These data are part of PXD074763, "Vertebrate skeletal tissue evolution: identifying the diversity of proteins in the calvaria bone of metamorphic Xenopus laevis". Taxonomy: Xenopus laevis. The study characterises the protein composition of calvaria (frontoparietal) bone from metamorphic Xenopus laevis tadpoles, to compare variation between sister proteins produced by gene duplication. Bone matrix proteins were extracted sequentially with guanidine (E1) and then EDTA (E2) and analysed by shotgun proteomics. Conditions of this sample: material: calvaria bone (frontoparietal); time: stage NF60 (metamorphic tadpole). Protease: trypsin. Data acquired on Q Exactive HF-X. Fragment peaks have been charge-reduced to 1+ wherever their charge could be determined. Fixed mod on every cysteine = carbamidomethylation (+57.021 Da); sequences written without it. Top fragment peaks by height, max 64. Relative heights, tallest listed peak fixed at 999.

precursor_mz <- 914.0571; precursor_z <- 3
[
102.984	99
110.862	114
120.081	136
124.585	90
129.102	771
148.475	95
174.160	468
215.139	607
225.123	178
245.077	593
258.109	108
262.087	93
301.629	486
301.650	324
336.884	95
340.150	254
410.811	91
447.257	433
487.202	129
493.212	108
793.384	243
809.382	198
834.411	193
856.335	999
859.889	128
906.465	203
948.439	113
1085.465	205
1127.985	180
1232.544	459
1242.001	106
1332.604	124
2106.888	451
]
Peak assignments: 856.34 y6; 1085.47 y8; 1232.54 y9; 2106.89 y16; 487.20 b4; 129.10 y1-H2O; 225.12 b2-H2O; 340.15 b3-H2O; 215.14 a2; 120.08 immonium F
Possible identities:
1. ELDEFCTQEQEVFTKPYECCK, probability 0.90
Monoisotopic mass: 2739.1503 Da | Intensity explained: 47% | Cleavages seen: 5 of 20 | Protein: Extracellular matrix protein 1 (XELAEV_18042732mg, A0A974H6E2) | Residues: 304-324 | Organism: Xenopus laevis | Measured neutral mass: 2739.149 Da | Order not shown by the fragments: E1-E4, C6-V12, T14-K15, P16-K21